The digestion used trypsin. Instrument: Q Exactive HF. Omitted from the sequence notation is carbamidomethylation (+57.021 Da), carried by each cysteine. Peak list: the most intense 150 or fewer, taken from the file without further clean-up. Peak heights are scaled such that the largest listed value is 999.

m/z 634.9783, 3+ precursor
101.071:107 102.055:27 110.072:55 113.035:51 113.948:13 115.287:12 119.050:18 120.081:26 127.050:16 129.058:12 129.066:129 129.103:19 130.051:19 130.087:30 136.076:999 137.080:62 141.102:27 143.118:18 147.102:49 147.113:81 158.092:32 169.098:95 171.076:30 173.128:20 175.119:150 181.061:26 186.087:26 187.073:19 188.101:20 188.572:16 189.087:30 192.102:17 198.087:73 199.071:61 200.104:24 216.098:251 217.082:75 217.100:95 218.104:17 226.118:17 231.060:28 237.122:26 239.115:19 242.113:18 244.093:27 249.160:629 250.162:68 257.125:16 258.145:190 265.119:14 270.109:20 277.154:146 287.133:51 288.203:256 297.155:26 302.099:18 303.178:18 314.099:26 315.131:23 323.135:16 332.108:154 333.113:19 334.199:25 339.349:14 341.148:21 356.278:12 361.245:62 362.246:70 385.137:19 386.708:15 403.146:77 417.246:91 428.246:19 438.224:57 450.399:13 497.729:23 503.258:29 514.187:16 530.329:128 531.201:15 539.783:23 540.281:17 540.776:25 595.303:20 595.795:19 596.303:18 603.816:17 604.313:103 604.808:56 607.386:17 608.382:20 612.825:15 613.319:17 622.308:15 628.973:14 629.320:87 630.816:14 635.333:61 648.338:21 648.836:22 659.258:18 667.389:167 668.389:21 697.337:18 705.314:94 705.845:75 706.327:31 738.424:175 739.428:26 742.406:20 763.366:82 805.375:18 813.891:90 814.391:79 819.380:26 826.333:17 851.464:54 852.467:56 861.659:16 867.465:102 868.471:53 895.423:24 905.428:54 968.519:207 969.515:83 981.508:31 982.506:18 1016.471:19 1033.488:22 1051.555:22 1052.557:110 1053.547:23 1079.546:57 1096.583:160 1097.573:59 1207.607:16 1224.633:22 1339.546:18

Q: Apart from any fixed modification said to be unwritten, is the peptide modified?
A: Nope.

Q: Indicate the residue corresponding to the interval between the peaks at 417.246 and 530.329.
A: The residue mass of leucine or isoleucine (L/I) is 113.084, which matches the gap of 113.083.

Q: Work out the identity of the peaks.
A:
| m/z | ion |
|---|---|
| 175.119 | y1 +R |
| 288.203 | y2 +I |
| 417.246 | y3 +E |
| 530.329 | y4 +L |
| 667.389 | y5 +H |
| 334.199 | y5++ |
| 738.424 | y6 +A |
| 867.465 | y7 +E |
| 968.519 | y8 +T |
| 1096.583 | y9 +Q |
| 1224.633 | y10 +Q |
| 612.825 | y10++ |
| 648.338 | y11++ +A |
| 705.845 | y12++ +D |
| 763.366 | y13++ +D |
| 813.891 | y14++ +T |
| 895.423 | y15++ +Y |
| 277.154 | b2 +LY |
| 158.092 | y1-NH3 |
| 1079.546 | y9-NH3 |
| 539.783 | y9-H2O++ |
| 1207.607 | y10-NH3 |
| 603.816 | y10-H2O++ |
| 604.313 | y10-NH3++ |
| 697.337 | y12-NH3++ |
| 805.375 | y14-NH3++ |
| 249.160 | a2 |
| 628.973 | precursor-H2O+++ |
| 187.073 | int(DA) |
| 189.087 | int(TD-CO) |
| 199.071 | int(TD-H2O) |
| 200.104 | int(AQ) |
| 217.082 | int(TD) |
| 231.060 | int(DD) |
| 237.122 | int(YT-CO) |
| 257.125 | int(QQ) |
| 265.119 | int(YT) |
| 302.099 | int(DDA) |
| 314.099 | int(TDD-H2O) |
| 315.131 | int(DAQ) |
| 332.108 | int(TDD) |
| 403.146 | int(TDDA) |
| 101.071 | Q immonium |
| 102.055 | E immonium |
| 110.072 | H immonium |
| 136.076 | Y immonium |
| 137.080 | Y immonium iso1 |
| 250.162 | a2 iso1 |
| 333.113 | int(TDD) iso1 |
| 540.281 | y9-H2O++ iso1 |
| 648.836 | y11++ iso1 |
| 668.389 | y5 iso1 |
| 739.428 | y6 iso1 |
| 814.391 | y14++ iso1 |
| 868.471 | y7 iso1 |
| 969.515 | y8 iso1 |

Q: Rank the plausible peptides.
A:
1. LYTDDAQQTEAHLEIR: 99%

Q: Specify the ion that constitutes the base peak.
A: Ion: Y immonium. m/z: 136.076. Corresponds to the immonium ion of tyrosine.

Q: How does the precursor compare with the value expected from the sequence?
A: Taking 634.9779 as the calculated m/z, the error equals +0.6 ppm.